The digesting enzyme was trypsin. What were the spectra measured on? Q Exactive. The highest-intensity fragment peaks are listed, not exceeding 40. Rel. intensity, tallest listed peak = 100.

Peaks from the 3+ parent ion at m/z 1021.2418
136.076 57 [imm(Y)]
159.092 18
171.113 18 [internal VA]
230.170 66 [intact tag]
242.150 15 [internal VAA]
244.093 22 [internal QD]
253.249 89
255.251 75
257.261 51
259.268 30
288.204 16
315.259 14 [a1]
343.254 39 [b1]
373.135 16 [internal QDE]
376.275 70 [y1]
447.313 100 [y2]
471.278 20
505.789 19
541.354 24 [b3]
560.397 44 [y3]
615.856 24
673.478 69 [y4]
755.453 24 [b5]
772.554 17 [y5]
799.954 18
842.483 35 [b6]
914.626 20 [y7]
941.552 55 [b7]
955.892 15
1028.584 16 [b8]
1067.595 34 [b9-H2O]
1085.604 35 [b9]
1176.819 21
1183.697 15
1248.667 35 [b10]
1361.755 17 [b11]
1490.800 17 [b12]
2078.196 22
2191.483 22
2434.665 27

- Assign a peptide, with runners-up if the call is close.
  [TMT6plex]-LPTVDSVSGYLESVQDEVAAVLIAK[TMT6plex]
ID confidence: confident

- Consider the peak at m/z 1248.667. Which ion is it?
  m/z 1248.667 = b10; the first 10 residues (LPTVDSVSGY), charge 1+.

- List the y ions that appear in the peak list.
  y1, y2, y3, y4, y5 and y7.

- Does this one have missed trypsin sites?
  No site was missed.